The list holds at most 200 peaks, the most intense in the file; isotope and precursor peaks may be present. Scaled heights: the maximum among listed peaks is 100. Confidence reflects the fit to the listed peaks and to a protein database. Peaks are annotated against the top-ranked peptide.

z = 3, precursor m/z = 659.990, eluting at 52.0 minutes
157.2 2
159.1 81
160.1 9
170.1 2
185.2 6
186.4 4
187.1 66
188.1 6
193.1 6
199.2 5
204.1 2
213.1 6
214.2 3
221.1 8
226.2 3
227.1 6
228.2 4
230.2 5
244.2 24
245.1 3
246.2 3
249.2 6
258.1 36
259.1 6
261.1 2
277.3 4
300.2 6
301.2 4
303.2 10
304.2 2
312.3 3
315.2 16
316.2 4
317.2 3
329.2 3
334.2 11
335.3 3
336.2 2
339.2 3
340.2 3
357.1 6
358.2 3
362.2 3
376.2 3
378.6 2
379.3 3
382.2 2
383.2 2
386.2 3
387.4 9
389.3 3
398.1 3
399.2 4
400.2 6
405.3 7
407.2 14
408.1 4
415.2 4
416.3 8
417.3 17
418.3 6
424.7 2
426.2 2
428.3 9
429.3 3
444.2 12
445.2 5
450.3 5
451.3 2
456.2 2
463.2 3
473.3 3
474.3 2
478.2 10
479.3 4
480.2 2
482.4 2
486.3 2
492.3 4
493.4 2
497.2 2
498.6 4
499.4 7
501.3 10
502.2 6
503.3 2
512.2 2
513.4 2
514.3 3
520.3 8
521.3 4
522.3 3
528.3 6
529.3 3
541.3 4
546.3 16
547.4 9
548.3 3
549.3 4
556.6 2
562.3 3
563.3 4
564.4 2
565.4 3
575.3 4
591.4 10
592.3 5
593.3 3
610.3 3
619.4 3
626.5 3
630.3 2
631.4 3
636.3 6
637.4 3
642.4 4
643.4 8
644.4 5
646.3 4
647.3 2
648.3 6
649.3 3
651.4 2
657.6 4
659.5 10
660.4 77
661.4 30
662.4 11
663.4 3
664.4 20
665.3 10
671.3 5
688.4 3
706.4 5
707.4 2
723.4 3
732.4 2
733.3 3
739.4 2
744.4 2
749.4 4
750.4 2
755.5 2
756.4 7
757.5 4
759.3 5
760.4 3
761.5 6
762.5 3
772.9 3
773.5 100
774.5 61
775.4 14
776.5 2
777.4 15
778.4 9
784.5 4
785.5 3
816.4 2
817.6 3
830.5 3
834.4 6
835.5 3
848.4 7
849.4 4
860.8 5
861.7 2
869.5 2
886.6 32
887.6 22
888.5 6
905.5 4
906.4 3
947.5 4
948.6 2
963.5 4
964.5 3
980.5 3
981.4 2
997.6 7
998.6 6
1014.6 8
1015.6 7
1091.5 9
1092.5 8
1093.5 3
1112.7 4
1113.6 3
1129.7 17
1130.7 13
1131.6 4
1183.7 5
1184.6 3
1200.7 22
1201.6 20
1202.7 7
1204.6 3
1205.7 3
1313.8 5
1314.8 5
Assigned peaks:
m/z 159.1: imm. W
m/z 187.1: b2
m/z 230.2: a3
m/z 246.2: y2
m/z 258.1: b3
m/z 303.2: y3
m/z 416.3: a4
m/z 417.3: y4
m/z 418.3: y4 isotope
m/z 444.2: b4
m/z 445.2: b4 isotope
m/z 501.3: b5
m/z 546.3: y5
m/z 643.4: y6-H2O
m/z 644.4: y6-H2O isotope
m/z 664.4: b6
m/z 665.3: b6 isotope
m/z 774.5: y7
m/z 775.4: y7 isotope
m/z 777.4: b7
m/z 778.4: b7 isotope
m/z 848.4: b8
m/z 849.4: b8 isotope
m/z 887.6: y8
m/z 888.5: y8 isotope
m/z 963.5: b9
m/z 1091.5: b10
m/z 1204.6: b11
m/z 1205.7: b11 isotope
Peptide call: DAAWGYIADQILN[Deamidated]ENGVK, 0.55; alternatively DAAWGYIADQ[Deamidated]ILNENGVK, 0.30; alternatively DAAWGYIADQILNEN[Deamidated]GVK, 0.10
Source protein: Extracellular solute-binding protein family 1 (Ccel_2112, B8I424)
Residues: 339-356
Species: Ruminiclostridium cellulolyticum
Measured neutral mass: 1976.948 Da

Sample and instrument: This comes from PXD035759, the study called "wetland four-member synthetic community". Recorded for this sample: organism: Ruminiclostridium cellulolyticum + Desulfovibrio vulgaris + Methanospirillum hungatei + Methanosaeta concilii; strain: H10 + Hildenborough + JF-1 + GP6; material: cells (quad-culture cell pellet); medium: modified VM medium with 10 g/L cellulose. Protein digestion was performed with trypsin. The instrument in this experiment was LTQ Orbitrap Elite; ions were fragmented by HCD. Fragment tolerance: 0.5 m/z.